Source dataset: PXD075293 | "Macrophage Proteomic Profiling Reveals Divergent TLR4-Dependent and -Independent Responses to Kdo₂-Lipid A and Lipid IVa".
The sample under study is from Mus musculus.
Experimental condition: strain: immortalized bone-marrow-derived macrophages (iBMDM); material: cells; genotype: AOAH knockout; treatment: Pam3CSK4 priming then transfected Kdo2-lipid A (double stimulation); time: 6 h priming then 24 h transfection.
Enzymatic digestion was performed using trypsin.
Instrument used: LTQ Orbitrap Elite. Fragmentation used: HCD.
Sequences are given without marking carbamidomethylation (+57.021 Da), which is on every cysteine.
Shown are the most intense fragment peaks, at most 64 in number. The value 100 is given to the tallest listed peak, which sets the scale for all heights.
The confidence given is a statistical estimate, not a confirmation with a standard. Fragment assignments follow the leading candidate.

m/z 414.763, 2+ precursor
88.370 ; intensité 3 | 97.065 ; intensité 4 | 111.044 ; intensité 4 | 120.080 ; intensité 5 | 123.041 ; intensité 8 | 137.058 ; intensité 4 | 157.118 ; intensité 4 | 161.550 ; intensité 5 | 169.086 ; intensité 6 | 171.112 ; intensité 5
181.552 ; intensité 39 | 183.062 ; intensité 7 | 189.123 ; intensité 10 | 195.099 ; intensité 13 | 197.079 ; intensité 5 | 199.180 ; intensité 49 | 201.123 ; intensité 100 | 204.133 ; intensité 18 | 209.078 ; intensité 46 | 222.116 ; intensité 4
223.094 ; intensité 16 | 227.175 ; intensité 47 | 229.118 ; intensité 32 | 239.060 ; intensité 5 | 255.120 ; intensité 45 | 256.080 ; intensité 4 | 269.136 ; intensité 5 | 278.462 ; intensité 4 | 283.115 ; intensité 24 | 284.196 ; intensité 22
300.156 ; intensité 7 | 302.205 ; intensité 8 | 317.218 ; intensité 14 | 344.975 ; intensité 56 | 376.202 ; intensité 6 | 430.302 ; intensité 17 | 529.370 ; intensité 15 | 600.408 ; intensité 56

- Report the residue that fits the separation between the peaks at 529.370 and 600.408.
  Gap 71.038: alanine (A), residue mass 71.037.

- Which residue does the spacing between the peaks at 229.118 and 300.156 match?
  The match is alanine (A): gap 71.038, residue mass 71.037.

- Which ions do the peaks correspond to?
  - y_2+ +GK, 204.133
- y_3+ +L, 317.218
- y_4+ +L, 430.302
- y_5+ +V, 529.370
- y_6+ +A, 600.408
- b_2+ +DL, 229.118
- b_3+ +A, 300.156
- a_2+, 201.123
- int. LAV, 284.196

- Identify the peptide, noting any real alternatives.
  DLAVLLGK [99%]